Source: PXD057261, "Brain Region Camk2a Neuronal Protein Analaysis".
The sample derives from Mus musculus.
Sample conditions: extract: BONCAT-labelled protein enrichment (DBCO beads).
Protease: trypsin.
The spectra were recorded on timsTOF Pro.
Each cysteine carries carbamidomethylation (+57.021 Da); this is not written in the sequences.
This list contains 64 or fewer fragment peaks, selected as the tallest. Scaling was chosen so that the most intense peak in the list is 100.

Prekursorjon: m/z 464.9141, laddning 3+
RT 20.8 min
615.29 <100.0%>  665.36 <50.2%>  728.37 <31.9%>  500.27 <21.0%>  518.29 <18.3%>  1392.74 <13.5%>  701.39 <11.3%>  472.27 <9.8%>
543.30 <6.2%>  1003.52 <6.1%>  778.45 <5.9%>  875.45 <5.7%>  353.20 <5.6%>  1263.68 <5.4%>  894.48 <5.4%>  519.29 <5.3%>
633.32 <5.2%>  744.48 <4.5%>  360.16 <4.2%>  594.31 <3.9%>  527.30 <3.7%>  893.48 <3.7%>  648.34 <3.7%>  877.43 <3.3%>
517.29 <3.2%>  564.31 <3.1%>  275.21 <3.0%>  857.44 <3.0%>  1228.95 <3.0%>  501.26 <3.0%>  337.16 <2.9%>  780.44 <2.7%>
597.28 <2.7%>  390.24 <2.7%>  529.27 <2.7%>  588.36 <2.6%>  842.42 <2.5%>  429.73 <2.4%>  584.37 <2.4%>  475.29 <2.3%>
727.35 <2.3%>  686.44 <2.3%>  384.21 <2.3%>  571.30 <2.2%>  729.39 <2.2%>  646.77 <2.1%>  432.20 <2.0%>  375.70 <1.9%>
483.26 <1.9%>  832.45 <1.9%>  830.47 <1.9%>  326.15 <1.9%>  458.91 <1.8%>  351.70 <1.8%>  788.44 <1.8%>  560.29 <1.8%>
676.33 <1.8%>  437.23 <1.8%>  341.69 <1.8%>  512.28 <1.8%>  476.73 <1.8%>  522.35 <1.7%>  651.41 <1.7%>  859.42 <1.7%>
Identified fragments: 615.29 = b5 | 665.36 = y5 | 728.37 = b6 | 500.27 = b4 | 518.29 = y4 | 472.27 = a4 | 778.45 = y6 | 875.45 = b7 | 353.20 = b3 | 360.16 = PFD internal | 893.48 = y7 | 648.34 = y5-NH3 | 275.21 = y2 | 857.44 = b7-H2O | 501.26 = y4-NH3 | 597.28 = b5-H2O | 458.91 = parent-H2O^3 | 560.29 = y9-H2O^2
ID: [Formyl]-RAPFDLFENKK - 80%